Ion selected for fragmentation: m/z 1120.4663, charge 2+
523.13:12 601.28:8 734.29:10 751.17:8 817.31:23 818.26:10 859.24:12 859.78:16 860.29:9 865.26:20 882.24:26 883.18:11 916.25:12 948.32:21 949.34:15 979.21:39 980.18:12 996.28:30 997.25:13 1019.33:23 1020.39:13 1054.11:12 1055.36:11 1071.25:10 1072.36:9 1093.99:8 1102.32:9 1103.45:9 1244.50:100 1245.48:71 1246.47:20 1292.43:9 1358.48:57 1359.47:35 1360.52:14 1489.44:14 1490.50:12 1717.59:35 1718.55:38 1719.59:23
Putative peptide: MGGYNPMMNPQAMTDYYQK (confidence 99%)
Calculated monoisotopic mass: 2238.9207 Da | Explained intensity: 84% | Bond coverage: 10 of 18 | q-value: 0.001 | Taxon: Saccharomyces cerevisiae | Observed mass: 2238.918 Da | Specificity: one end was not made by the enzyme | Residues whose order the peaks leave open: G2-Y4, P6-M7, P10-Q11, T14-D15, Y16-K19
Assignments: 523.13 b5, 601.28 y4, 734.29 b7-NH3, 751.17 b7, 817.31 y6, 818.26 y6 13C, 859.78 y14^2, 865.26 b8-NH3, 882.24 b8, 883.18 b8 13C, 916.25 y15^2, 948.32 y7, 949.34 y7 13C, 979.21 b9-NH3, 980.18 b9-NH3 13C, 996.28 b9, 997.25 b9 13C, 1019.33 y8, 1020.39 y8 13C, 1055.36 y18^2, 1244.50 y10, 1245.48 y10 13C, 1292.43 b12, 1358.48 y11, 1359.47 y11 13C, 1489.44 y12, 1490.50 y12 13C, 1717.59 y14, 1718.55 y14 13C

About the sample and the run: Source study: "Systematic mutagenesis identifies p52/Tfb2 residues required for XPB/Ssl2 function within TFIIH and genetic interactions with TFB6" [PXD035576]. Source organism: Saccharomyces cerevisiae. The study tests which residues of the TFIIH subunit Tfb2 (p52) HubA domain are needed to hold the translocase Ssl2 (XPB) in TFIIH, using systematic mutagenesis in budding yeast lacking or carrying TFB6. The sample: material: Rad3-protein A immunoprecipitate (TFIIH) from whole-cell extract; medium: CSM minus leucine; extract: IgG pull-down, TEV elution, trypsin digest. Proteolysis was carried out with trypsin. The mass spectrometer used for acquisition was Orbitrap Eclipse. Fragment tolerance: 0.5 m/z.